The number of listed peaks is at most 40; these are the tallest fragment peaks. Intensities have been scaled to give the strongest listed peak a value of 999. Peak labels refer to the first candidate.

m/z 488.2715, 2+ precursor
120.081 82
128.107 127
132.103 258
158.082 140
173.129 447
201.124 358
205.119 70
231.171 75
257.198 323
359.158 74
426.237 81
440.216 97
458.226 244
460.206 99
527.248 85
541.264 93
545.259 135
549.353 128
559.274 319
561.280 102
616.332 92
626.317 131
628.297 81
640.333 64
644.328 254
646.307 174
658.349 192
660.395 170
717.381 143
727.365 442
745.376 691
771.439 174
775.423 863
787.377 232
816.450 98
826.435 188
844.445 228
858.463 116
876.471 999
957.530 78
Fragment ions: {"132.103": "y1 +L", "231.171": "y2 +V", "660.395": "y6", "775.423": "y7 +D", "876.471": "y8 +T", "201.124": "b2 +VT", "559.274": "b5 +DDK", "658.349": "b6 +V", "745.376": "b7 +S", "844.445": "b8 +V", "858.463": "y8-H2O", "541.264": "b5-H2O", "640.333": "b6-H2O", "727.365": "b7-H2O", "826.435": "b8-H2O", "173.129": "a2", "717.381": "a7", "816.450": "a8", "359.158": "internal DDK", "458.226": "internal DDKV", "460.206": "internal TDDK"}
Rank 1: VTDDKVSVL
ID confidence: confident, 99%
Modified residues: none; Precursor mass error: +0.0 ppm

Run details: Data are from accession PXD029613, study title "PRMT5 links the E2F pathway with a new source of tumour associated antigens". The specimen is from Homo sapiens. Experimental condition: strain: HCT116; material: colon cancer cells. Take into account that no protease digestion was applied to these peptides. Measured on Orbitrap Fusion Lumos.